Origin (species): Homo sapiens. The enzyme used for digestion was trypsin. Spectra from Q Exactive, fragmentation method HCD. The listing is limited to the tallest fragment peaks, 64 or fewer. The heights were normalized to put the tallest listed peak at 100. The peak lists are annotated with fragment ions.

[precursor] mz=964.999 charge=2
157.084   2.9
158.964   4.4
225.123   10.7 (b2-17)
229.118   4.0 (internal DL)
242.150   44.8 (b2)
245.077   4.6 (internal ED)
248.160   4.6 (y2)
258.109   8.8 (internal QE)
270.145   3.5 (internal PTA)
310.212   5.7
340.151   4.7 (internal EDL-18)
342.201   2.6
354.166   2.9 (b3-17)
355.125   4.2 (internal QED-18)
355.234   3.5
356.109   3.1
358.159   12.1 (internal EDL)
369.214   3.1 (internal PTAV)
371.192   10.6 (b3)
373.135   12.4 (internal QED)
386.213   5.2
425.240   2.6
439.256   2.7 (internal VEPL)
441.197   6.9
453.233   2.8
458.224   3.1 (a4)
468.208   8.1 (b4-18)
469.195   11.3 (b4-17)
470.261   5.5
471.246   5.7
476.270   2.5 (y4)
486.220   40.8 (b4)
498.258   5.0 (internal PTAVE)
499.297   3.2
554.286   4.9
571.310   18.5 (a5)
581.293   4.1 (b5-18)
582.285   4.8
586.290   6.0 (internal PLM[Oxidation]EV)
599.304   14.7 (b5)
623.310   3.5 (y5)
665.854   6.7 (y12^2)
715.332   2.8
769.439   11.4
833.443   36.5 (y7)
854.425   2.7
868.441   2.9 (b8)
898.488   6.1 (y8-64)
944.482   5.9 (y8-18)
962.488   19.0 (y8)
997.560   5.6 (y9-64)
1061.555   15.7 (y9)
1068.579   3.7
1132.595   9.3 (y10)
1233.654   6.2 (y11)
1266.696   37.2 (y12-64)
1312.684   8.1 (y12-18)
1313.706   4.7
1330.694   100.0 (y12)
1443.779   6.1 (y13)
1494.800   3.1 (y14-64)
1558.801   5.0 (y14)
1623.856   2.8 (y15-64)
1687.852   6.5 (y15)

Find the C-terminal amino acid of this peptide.
K, lysine.

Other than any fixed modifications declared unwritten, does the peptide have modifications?
Modified: yes (oxidation on M13).

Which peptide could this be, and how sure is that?
LQEDLPTAVEPLM[Oxidation]EVTK (prob. 0.99)

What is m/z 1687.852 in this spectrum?
The signal at m/z 1687.852 is annotated y15: the last 15 residues (EDLPTAVEPLMEVTK), charge 1+.